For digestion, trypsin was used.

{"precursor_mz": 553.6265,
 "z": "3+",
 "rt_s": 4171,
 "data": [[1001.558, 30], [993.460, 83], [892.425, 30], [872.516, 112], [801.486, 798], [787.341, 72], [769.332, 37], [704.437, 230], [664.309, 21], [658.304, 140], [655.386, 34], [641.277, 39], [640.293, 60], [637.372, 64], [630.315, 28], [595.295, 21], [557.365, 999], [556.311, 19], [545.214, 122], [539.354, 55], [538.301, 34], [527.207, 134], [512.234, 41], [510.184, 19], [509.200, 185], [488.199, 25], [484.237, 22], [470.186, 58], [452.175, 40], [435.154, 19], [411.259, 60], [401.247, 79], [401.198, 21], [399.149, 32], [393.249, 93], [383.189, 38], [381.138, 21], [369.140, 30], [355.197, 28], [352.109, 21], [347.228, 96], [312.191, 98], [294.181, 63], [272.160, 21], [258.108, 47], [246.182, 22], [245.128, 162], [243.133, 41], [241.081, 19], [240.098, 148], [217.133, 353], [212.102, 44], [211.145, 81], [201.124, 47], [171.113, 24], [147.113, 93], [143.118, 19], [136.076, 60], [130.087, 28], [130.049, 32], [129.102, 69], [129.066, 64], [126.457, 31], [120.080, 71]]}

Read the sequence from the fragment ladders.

Neutral mass 1657.858 Da (precursor m/z 553.6265, 3+).

y ions: C-terminus first, starting mass water plus a proton (19.018):
y1 147.113: +128.095 = K
y2 246.182: +99.069 = V
y3 347.228: +101.046 = T
y5 557.365: +210.137 = a gap that could be L/I + P
y6 704.437: +147.072 = F
y7 801.486: +97.049 = P
y8 872.516: +71.030 = A
y9 1001.558: +129.042 = E
MH+ minus the last y ion: 657.31 = residues left unassigned

b series, N-terminal end first, starting from the mass of a proton (1.007):
b2 258.108: +257.101 = a gap that could be A + W, or C(+57.02) + P, or E + Q
b4 488.199: +230.091 = a gap that could be E + T, or M + V
b5 545.214: +57.015 = G
b6 658.304: +113.090 = L/I
b7 787.341: +129.037 = E

These singly charged ions give only part of the sequence: [257.101][230.091]GLEAPF[210.137]TVK. Each L may be isoleucine.

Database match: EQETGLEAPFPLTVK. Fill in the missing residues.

257.101: EQ, 257.101 by calculation
230.091: ET, 230.090 by calculation
210.137: PL, 210.137 by calculation
Total: 1657.856 Da calculated, 1657.858 Da from the precursor.

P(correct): 0.99
Peak identities: 120.080 (imm(F)); 129.102 (y1-H2O); 130.087 (y1-NH3); 143.118 (int(GL-CO)); 147.113 (y1); 171.113 (int(GL)); 201.124 (int(TV)); 211.145 (int(PL)); 217.133 (int(PF-CO)); 240.098 (b2-H2O); 241.081 (b2-NH3); 243.133 (int(LE)); 245.128 (int(PF)); 246.182 (y2); 258.108 (b2); 272.160 (int(TGL)); 294.181 (int(PLT-H2O)); 312.191 (int(PLT)); 347.228 (y3); 369.140 (b3-H2O); 401.247 (y7++); 411.259 (int(PLTV)); 470.186 (b4-H2O); 488.199 (b4); 527.207 (b5-H2O); 539.354 (y5-H2O); 545.214 (b5); 556.311 (int(PFPLT)); 557.365 (y5); 640.293 (b6-H2O); 641.277 (b6-NH3); 655.386 (int(PFPLTV)); 658.304 (b6); 704.437 (y6); 769.332 (b7-H2O); 787.341 (b7); 801.486 (y7); 872.516 (y8); 1001.558 (y9)